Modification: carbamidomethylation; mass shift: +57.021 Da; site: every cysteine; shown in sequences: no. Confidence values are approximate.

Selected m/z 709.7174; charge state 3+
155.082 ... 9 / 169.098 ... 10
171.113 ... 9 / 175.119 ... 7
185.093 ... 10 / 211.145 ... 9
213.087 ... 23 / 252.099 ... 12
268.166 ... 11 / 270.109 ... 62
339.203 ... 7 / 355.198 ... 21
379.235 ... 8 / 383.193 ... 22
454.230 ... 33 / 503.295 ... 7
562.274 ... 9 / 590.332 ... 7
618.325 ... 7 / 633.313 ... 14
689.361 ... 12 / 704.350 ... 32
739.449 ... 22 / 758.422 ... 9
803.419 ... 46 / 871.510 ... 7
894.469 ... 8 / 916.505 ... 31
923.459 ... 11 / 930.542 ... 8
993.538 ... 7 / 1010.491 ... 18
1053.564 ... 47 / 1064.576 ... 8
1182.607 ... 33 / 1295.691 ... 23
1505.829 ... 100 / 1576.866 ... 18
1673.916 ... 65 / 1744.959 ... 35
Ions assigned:
1505.829,y(14)
1673.916,y(16)
270.109,b(3)
1053.564,y(10)
803.419,y(8)
1744.959,y(17)
454.230,b(5)
1182.607,y(11)
704.350,y(7)
916.505,y(9)
1295.691,y(12)
213.087,b(2)
383.193,b(4)
355.198,a(4)
1576.866,y(15)
633.313,y(6)
252.099,b(3)-H2O
268.166,PGL internal
185.093,a(2)
169.098,AP internal
211.145,PL internal
171.113,GL internal
562.274,y(5)
155.082,PG internal
379.235,PAPL internal
175.119,y(1)
590.332,PLLEH internal
339.203,PGLA internal
Top hit: DPGLAPAPLLEHLVAAGCLGR, probability 99%
Mods: only the fixed ones
Theoretical neutral mass: 2126.1306 Da
Backbone bonds with an ion: 15 of 20
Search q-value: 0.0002
Observed mass: 2126.130 Da

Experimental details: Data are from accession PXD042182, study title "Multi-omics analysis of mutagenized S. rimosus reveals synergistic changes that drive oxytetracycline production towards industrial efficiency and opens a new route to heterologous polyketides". Species of origin: Streptomyces rimosus subsp. rimosus. Sample conditions: material: cells. Digestion of the proteins employed trypsin. Note that the instrument was Q Exactive HF. Fragments with a clear isotope pattern were recalculated as singly charged ions.